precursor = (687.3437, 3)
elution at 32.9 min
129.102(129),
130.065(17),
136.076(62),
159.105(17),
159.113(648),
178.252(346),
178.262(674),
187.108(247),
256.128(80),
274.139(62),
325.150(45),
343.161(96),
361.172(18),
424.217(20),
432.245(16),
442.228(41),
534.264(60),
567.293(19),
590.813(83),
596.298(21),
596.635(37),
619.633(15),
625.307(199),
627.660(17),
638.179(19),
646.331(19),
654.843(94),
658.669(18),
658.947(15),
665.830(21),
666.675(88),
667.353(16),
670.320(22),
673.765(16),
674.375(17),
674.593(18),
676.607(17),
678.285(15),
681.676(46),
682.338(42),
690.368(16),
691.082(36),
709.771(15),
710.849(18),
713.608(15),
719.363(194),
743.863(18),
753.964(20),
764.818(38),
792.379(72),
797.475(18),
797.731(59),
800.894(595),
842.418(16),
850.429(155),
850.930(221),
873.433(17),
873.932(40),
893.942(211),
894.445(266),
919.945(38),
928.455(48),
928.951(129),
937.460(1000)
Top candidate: SVSSVYEQHESTPLRGRQ, high
Modified residues: none | Calculated monoisotopic mass: 2059.0083 Da | Error: +0.5 ppm | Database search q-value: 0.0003 | Protein: Fibronectin (FN1, P02751) | Residues: 1428-1445
Peak annotations: y16(2+) 937.460, a2 159.113, y13(2+) 800.894, y15(2+) isotope 894.445, b2 187.108, y14(2+) isotope 850.930, y15(2+) 893.942, y16(3+) 625.307, y12(2+) 719.363, y14(2+) 850.429, y16-NH3(2+) 928.951, b4-H2O 343.161, y11(2+) 654.843, y10(2+) 590.813, b3-H2O 256.128, y13-NH3(2+) 792.379, imm Y 136.076, b3 274.139, y16-H2O(2+) 928.455, b5-H2O 442.228, y15(3+) isotope 596.635, y15(3+) 596.298, y11-NH3(2+) 646.331, b4 361.172, y12-NH3(2+) 710.849

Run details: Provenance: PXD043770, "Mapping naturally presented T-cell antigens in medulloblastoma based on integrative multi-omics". In terms of species, the sample is from Homo sapiens. Recorded for this sample: material: brain tumor tissue; clinical group: medulloblastoma; extract: HLA class II immunoprecipitation (Tü39 and L243). The peptides were not produced by a protease digestion step. Instrument: Orbitrap Fusion Lumos (fragmentation by HCD).